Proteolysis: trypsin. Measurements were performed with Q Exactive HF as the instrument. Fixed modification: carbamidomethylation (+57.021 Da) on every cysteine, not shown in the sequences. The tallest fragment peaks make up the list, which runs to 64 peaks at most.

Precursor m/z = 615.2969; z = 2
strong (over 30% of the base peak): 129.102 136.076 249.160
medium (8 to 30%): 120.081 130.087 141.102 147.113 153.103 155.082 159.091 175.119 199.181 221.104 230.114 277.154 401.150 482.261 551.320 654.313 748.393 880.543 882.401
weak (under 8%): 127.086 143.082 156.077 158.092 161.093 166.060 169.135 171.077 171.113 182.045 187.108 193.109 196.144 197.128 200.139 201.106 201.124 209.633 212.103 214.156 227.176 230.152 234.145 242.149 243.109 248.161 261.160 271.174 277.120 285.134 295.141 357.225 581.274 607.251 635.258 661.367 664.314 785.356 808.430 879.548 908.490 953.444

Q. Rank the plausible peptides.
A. YIAPMGDYATK
Match probability: 99%

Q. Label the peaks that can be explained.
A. y1-H2O = 129.10 | y1-NH3 = 130.09 | Y immonium = 136.08 | y1 = 147.11 | y2-H2O = 230.15 | y2 = 248.16 | a2 = 249.16 | b2 = 277.15 | int PMGD = 401.15 | y4 = 482.26 | y6 = 654.31 | y7 = 785.36 | y8 = 882.40 | y9 = 953.44

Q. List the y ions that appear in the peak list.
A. y1, y2, y4, y6, y7, y8 and y9.

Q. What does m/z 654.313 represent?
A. For m/z 654.313, the assignment is y6: the last 6 residues (GDYATK), charge 1+.

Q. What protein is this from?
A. HlyD-family secretion protein (PMI3432, B4F2J9, Proteus mirabilis), residues 274 to 284.